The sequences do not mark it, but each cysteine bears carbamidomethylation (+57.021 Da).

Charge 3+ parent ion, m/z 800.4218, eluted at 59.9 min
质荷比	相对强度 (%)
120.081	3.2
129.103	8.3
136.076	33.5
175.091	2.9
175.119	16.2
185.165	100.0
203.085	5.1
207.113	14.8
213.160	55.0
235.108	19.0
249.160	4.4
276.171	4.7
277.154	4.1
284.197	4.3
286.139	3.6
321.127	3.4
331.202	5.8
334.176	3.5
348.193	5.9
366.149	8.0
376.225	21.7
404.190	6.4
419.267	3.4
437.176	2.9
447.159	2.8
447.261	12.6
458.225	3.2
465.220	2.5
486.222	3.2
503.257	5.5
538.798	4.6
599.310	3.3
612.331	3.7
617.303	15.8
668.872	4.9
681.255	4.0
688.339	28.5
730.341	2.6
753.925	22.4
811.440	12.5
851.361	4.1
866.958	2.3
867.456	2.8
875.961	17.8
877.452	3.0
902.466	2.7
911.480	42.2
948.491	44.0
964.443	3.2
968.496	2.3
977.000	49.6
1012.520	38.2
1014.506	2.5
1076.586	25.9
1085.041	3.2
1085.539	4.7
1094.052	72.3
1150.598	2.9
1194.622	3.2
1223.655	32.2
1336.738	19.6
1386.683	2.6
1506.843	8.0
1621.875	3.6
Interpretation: VIYAMAEDGLLFKFLANVNDR
How sure: confident, 99%
PTMs: none
Calculated monoisotopic mass: 2398.2355 Da
Precursor mass error: +3.4 ppm
Share of listed intensity explained: 93%
Cleavages seen: 17 of 20
Protein match: High affinity cationic amino acid transporter 1 (SLC7A1, P30825)
Position in protein: 361-381
Protein's organism: Homo sapiens
Observed mass: 2398.244 Da
Ions assigned:
- immonium F, 120.081
- immonium Y, 136.076
- int AM-CO, 175.091
- y1, 175.119
- a2, 185.165
- int AM, 203.085
- int YA-CO, 207.113
- b2, 213.160
- int YA, 235.108
- int IY-CO, 249.160
- int FK, 276.171
- int IY, 277.154
- int GLL, 284.197
- int DGL, 286.139
- int IYA, 348.193
- int YAM, 366.149
- b3, 376.225
- y3, 404.190
- a4, 419.267
- int MAED, 447.159
- b4, 447.261
- y4, 503.257
- y9++, 538.798
- y10++, 612.331
- y5, 617.303
- y11++, 668.872
- y6, 688.339
- y13++, 753.925
- y14++, 811.440
- y15-H2O++, 866.958
- y15-NH3++, 867.456
- y15++, 875.961
- y16++, 911.480
- y8, 948.491
- y17-NH3++, 968.496
- y17++, 977.000
- y18++, 1012.520
- y9, 1076.586
- y19-H2O++, 1085.041
- y19-NH3++, 1085.539
- y19++, 1094.052
- y20++, 1150.598
- y10, 1223.655
- y11, 1336.738
- y13, 1506.843
- y14, 1621.875

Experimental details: Taxon: Homo sapiens. The proteins were cleaved with trypsin. For these spectra the fragmentation method was HCD.